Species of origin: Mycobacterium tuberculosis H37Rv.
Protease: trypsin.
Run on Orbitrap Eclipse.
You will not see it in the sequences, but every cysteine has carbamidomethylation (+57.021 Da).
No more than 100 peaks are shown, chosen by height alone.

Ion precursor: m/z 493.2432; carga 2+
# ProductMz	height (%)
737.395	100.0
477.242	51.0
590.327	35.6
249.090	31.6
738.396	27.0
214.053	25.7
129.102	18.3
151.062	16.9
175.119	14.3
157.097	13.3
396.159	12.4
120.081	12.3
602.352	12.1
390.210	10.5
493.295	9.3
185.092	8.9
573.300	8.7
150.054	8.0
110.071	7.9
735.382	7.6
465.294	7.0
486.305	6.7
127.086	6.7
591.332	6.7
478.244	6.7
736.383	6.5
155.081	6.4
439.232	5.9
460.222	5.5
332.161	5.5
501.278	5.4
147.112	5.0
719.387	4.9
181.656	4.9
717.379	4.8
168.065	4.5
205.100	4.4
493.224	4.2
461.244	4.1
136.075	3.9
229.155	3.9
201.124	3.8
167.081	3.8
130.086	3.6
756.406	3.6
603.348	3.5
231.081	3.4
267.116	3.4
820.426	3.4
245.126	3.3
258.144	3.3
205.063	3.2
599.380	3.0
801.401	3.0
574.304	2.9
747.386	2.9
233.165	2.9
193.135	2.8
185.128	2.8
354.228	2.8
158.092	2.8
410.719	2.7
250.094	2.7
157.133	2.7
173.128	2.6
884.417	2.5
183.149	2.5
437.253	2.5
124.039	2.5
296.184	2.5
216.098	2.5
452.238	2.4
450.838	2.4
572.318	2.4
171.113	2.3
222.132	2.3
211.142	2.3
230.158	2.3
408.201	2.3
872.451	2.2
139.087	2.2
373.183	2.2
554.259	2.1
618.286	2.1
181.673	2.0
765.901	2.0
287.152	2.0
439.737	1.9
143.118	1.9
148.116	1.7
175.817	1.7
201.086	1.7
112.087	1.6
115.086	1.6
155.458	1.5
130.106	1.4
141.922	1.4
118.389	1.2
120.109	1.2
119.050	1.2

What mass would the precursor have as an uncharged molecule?
984.472 Da = 2 × (m/z − 1.00728).

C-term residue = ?
It is arginine (R).

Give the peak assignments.
175.119 y1, 390.210 y4, 477.242 y5, 590.327 y6, 737.395 y7, 249.090 b2, 396.159 b3, 158.092 y1-NH3, 245.126 y2-NH3, 373.183 y4-NH3, 572.318 y6-H2O, 573.300 y6-NH3, 287.152 y6-NH3^2, 719.387 y7-H2O, 820.426 y8-CH4SO, 185.092 b2-CH4SO, 231.081 b2-H2O, 332.161 b3-CH4SO, 461.244 parent-CH4SO^2, 173.128 int. IS-CO, 201.124 int. IS, 216.098 int. SGA, 258.144 int. ISG, 112.087 Imm-R-NH3, 120.081 Imm-F, 250.094 b2 M+1, 478.244 y5 M+1, 574.304 y6-NH3 M+1, 591.332 y6 M+1, 738.396 y7 M+1

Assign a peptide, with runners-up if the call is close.
1. TM(ox)FISGASR (0.99)

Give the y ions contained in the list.
y1, y4, y5, y6 and y7.

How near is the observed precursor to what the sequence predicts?
Compared with the calculated m/z (493.2422), the error amounts to +2.0 ppm.

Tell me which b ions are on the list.
b2 and b3.